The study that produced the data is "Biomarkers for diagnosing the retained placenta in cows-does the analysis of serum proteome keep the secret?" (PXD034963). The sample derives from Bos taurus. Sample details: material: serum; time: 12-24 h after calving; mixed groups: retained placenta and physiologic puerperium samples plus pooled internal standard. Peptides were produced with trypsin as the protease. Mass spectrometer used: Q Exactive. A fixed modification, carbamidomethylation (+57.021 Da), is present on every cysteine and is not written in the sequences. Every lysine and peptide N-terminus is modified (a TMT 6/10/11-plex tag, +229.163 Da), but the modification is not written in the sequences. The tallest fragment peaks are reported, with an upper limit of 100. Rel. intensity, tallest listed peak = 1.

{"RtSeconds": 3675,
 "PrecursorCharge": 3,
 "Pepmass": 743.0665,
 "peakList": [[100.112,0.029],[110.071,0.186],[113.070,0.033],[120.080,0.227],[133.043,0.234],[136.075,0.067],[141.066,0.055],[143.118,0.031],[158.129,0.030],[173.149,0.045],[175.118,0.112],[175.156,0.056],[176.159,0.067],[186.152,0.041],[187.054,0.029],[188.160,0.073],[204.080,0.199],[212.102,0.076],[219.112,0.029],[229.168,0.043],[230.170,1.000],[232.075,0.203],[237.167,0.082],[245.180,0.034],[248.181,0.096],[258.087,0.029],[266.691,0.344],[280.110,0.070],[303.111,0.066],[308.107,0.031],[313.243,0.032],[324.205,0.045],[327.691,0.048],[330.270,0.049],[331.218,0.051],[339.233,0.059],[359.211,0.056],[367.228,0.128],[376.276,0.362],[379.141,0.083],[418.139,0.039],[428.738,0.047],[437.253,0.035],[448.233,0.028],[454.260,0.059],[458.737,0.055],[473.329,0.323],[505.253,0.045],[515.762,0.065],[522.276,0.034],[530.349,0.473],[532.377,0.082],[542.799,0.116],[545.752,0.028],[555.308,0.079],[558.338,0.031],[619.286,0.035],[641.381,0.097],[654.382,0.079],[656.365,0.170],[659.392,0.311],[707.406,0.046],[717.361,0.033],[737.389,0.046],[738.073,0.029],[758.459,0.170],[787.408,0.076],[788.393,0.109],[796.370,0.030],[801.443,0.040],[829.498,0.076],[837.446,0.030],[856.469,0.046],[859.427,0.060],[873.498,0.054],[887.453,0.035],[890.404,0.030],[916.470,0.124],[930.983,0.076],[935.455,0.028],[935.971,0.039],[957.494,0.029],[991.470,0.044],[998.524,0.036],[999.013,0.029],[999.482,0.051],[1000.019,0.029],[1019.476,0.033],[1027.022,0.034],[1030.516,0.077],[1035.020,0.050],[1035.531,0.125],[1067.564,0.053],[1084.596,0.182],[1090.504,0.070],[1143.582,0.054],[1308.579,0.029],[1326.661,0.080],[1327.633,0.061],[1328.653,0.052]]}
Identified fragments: 376.276: y_1, 532.377: y_2, 266.691: y_2++, 324.205: y_3++, 873.498: y_5, 437.253: y_5++, 1084.596: y_7, 542.799: y_7++, 656.365: y_9++, 787.408: y_11++, 930.983: y_14++, 367.228: b_1, 454.260: b_2, 555.308: b_3, 654.382: b_4, 327.691: b_4++, 801.443: b_5, 916.470: b_6, 458.737: b_6++, 1030.516: b_7, 515.762: b_7++, 1143.582: b_8, 856.469: y_5-NH3, 428.738: y_5-NH3++, 1067.564: y_7-NH3, 717.361: b_11-H2O++, 339.233: a_1, 737.389: precursor-NH3+++, 110.071: Imm-H, 120.080: Imm-F, 230.170: intact tag
Top candidate: HSTVFDNLPNPEDRK
Confidence in the match: 0.99
Molecular formula: C92[13C]8H157N25[15N]2O30
Share of listed intensity explained: 45%
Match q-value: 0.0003
Species: Bos taurus
Neutral mass: 2226.178 Da